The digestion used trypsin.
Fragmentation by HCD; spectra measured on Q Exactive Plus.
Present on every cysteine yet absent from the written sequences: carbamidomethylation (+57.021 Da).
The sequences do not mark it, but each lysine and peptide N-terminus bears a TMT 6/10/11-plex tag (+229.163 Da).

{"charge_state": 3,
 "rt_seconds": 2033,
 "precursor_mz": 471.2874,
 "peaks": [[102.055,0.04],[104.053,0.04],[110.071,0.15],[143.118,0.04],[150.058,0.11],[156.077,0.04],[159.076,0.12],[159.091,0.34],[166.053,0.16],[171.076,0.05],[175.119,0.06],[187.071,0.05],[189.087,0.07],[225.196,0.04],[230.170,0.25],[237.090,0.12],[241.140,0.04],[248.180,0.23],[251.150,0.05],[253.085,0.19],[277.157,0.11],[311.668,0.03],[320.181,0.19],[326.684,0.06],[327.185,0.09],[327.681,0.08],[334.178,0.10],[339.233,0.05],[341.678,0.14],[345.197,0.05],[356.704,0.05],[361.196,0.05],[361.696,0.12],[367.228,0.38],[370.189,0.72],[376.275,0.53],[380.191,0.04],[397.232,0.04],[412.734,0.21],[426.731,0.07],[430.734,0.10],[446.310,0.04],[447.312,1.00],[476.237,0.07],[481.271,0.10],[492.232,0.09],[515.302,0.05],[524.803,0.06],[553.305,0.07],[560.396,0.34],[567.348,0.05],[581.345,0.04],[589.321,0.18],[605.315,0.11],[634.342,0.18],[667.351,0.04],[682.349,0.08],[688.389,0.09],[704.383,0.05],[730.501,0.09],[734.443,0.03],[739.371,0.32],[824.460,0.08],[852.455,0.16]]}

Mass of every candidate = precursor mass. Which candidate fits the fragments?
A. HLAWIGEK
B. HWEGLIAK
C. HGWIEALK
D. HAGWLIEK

B.

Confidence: 0.99
Annotation: 376.275 (y1); 447.312 (y2); 560.396 (y3); 730.501 (y5); 367.228 (b1); 553.305 (b2); 277.157 (b2(2+)); 682.349 (b3); 341.678 (b3(2+)); 739.371 (b4); 370.189 (b4(2+)); 852.455 (b5); 426.731 (b5(2+)); 339.233 (a1); 824.460 (a5); 159.076 (int EG-28); 187.071 (int EG); 102.055 (imm(E)); 110.071 (imm(H)); 159.091 (imm(W)); 230.170 (whole tag)